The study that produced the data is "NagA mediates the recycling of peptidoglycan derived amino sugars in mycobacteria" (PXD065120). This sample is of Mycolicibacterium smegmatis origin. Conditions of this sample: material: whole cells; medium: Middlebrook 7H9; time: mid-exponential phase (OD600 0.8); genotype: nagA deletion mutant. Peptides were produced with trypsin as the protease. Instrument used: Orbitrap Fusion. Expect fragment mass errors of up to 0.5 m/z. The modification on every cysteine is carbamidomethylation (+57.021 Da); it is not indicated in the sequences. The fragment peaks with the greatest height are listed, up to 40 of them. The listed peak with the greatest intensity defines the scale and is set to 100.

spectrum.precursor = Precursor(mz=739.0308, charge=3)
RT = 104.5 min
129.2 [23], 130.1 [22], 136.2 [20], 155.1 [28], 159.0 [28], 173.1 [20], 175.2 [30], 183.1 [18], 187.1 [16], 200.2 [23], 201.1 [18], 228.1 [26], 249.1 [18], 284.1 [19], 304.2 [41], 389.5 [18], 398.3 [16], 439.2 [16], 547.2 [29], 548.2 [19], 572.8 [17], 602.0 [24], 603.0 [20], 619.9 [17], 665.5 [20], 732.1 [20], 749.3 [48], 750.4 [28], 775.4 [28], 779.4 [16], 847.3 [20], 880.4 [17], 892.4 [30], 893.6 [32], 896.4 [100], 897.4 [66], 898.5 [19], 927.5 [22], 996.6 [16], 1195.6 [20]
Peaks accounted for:
ion	m/z
y1 +R	175.2
y2 +E	304.2
y4 +QD	547.2
y6 +SD	749.3
y7 +F	896.4
b6	665.5
b8 +IN	892.4
b11-H2O++	602.0
imm(W)	159.0
y6 isotope	750.4
y7 isotope	897.4
Assignment: IPNWGPINLNTVFSDQDER
Reliability: strong, 90%
Chemical formula: C98H147N27O32 | Share of listed intensity explained: 43% | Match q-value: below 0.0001 | Protein's organism: Mycolicibacterium smegmatis | Residues the ladder does not order: I1-P6, I7-N8, L9-V12, S14-D15, Q16-D17